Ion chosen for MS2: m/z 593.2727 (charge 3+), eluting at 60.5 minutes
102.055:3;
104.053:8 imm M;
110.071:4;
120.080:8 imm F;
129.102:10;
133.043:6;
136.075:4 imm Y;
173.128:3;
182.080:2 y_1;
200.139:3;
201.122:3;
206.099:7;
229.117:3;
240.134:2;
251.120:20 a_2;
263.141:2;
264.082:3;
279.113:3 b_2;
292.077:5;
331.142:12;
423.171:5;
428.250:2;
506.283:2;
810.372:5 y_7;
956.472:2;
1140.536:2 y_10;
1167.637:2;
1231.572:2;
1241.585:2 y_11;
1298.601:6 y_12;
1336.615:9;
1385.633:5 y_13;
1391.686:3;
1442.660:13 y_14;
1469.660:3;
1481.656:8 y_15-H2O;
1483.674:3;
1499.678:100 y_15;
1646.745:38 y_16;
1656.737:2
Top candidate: MFGGSGTSSRPSSNRSY (prob. 90%)
Calculated monoisotopic mass: 1776.7849 Da
Bonds covered: 9 of 16
Species: Mus musculus
Order not fixed by the main ion series: S8-R10, P11-S16

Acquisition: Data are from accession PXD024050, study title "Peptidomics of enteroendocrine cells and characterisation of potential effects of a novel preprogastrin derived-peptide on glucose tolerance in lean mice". The sample was obtained from Mus musculus. Take into account that no protease digestion was applied to these peptides. These spectra were measured on Q Exactive.